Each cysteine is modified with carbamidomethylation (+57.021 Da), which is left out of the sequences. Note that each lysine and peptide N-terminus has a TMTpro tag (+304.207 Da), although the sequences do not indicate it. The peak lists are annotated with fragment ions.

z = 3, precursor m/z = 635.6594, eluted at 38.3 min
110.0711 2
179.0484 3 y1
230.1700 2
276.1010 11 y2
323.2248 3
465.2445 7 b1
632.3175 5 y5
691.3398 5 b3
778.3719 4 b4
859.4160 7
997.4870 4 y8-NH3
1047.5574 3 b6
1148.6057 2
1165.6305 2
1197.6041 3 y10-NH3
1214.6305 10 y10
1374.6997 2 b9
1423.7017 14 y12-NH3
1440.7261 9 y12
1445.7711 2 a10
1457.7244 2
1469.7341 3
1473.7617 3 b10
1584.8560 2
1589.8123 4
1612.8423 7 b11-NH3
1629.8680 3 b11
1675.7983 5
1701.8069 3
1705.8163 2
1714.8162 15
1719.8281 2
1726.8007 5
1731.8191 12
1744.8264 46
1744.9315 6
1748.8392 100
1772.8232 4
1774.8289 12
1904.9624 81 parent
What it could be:
1. CPESLRPETVRPC (99%)
PTMs: only the fixed ones | Explained intensity: 42% | Protein match: Thrombospondin type-1 domain-containing protein 7A (Thsd7a, F1MA97) | Precursor neutral mass: 1903.956 Da | Peptide ends: one end was not made by the enzyme

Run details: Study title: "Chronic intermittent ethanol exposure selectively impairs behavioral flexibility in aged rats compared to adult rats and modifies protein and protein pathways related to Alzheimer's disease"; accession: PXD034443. Species of origin: Rattus norvegicus. Sample details: material: hippocampus; time: young adult (8 weeks old at start); tmt mix: ethanol gavage and water gavage rats; fraction: 19. The digesting enzyme was trypsin. Mass spectrometer: Q Exactive HF.